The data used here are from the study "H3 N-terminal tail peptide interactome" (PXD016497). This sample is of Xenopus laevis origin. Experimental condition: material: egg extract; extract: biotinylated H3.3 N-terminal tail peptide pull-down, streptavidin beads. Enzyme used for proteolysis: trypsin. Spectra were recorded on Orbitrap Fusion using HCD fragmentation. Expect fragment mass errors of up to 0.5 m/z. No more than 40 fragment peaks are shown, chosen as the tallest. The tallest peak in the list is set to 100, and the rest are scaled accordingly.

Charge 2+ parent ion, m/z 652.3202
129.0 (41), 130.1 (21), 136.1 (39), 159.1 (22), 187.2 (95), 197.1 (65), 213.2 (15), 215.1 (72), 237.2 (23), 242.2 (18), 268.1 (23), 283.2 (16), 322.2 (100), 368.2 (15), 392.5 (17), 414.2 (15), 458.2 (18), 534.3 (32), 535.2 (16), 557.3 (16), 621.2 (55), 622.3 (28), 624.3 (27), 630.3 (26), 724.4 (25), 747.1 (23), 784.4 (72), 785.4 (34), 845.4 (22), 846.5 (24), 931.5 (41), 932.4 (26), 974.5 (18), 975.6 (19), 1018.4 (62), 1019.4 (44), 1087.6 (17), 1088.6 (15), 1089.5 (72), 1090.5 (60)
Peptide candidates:
#1 LTASFYSPDFR (0.99)
Mods: none
Monoisotopic mass: 1302.6245 Da
Error: +1.1 ppm
Bond coverage: 7 of 10
Precursor neutral mass: 1302.626 Da
Assigned peaks:
Imm-Y: 136.1
a2: 187.2
b2-H2O: 197.1
b2: 215.1
b3-H2O: 268.1
y2: 322.2
y4: 534.3
y5: 621.2
y5 isotope: 622.3
y6: 784.4
y6 isotope: 785.4
y7: 931.5
y7 isotope: 932.4
y8: 1018.4
y8 isotope: 1019.4
y9: 1089.5
y9 isotope: 1090.5